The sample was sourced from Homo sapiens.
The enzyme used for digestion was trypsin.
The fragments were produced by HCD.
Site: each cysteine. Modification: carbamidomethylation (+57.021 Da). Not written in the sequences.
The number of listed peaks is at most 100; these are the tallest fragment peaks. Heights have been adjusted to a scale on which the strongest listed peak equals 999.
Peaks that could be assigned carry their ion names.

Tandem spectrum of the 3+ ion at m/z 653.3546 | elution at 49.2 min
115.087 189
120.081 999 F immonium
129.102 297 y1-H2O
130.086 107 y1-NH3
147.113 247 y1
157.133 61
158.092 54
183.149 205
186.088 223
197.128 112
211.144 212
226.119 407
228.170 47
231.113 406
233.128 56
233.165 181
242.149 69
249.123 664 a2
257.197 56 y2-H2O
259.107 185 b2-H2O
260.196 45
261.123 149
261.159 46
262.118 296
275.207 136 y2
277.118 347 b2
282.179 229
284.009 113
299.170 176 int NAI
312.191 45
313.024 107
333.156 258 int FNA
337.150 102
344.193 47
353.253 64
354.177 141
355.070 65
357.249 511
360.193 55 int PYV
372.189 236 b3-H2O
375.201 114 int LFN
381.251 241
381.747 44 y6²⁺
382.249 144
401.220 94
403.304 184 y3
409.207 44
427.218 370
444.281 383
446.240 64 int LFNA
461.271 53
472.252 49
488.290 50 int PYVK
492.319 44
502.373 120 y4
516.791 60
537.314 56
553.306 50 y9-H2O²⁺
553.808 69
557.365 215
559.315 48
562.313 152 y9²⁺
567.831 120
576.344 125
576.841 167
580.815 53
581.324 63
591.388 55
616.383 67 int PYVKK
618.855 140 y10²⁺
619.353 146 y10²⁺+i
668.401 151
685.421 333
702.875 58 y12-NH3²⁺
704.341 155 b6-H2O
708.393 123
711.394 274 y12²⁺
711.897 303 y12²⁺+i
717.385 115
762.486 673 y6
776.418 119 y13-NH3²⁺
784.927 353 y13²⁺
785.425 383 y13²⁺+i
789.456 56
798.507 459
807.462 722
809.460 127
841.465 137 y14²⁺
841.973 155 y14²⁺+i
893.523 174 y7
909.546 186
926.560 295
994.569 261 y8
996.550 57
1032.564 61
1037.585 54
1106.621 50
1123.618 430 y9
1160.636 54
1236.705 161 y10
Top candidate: EFLFNAIETMPYVKKK
Confidence in the match: very strong, 99%
Mods: none; Monoisotopic mass: 1957.0383 Da; Error: +1.9 ppm; Cleavages seen: 12 of 15; Neutral mass: 1957.042 Da